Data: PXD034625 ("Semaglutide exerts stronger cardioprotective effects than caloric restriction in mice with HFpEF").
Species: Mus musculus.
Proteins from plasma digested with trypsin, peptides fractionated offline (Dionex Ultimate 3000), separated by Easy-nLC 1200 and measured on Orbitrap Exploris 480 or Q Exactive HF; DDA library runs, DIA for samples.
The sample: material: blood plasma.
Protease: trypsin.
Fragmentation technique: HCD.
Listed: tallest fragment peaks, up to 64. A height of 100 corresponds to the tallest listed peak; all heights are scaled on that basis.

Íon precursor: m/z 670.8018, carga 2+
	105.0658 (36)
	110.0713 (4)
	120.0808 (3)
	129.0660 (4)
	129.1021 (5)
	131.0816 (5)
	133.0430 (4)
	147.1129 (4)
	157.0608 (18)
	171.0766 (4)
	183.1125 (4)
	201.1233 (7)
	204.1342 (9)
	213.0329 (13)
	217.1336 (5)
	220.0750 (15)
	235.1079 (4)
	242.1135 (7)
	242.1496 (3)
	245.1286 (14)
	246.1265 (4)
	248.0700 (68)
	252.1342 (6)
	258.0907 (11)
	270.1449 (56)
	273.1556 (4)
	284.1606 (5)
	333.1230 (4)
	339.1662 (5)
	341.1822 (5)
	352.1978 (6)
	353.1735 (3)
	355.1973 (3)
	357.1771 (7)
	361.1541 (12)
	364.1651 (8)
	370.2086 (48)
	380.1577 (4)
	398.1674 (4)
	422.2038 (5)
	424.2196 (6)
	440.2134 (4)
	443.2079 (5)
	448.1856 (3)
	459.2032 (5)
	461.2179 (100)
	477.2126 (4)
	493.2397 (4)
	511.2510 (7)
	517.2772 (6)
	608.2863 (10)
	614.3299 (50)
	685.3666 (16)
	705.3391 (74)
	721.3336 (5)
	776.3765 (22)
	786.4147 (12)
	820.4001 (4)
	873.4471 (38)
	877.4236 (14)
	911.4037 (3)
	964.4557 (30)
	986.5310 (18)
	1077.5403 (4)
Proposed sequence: not identified
Measured neutral mass: 1339.589 Da